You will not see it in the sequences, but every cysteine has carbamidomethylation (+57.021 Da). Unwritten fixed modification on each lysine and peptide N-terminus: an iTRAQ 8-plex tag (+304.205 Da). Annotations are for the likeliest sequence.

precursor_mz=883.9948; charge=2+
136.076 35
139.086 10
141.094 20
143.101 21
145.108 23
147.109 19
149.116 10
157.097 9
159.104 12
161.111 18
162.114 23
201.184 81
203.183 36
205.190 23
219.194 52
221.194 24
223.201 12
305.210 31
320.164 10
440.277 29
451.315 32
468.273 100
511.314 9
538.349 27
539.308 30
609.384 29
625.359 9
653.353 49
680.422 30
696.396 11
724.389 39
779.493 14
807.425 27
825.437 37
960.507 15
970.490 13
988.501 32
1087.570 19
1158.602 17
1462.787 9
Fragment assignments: {"468.27": "b1+", "653.35": "b3+", "724.39": "b4+", "825.44": "b5+", "136.08": "Y immonium", "451.32": "y1+", "988.50": "b6+", "305.21": "tag ion", "680.42": "y4+", "539.31": "b2+", "609.38": "y3+", "440.28": "a1+", "807.43": "b5-H2O+", "538.35": "y2+", "1087.57": "b7+", "1158.60": "b8+", "960.51": "a6+", "779.49": "y5+", "970.49": "b6-H2O+", "696.40": "a4+", "511.31": "a2+", "625.36": "a3+"}
Best hit: YANATYVAASK
Est. probability: 0.99
Modifications: only the fixed ones
Theoretical neutral mass: 1765.9824 Da
Precursor mass error: -4.2 ppm
Matched intensity: 61%
Bonds covered: 10 of 10
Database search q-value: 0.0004
Protein: ATP synthase subunit O, mitochondrial (PTTT1_LOCUS46706, A0A8J9SHL9)
Residues: 52-62
Taxon: Phaeodactylum tricornutum
Order not fixed by the main ion series: none

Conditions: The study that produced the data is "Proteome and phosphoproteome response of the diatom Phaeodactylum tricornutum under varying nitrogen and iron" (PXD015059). Organism: Phaeodactylum tricornutum. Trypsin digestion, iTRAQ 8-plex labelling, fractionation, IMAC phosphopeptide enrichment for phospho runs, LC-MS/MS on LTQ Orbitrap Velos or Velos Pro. Sample conditions: material: cells. Digestion of the proteins employed trypsin. MS used: LTQ Orbitrap Velos.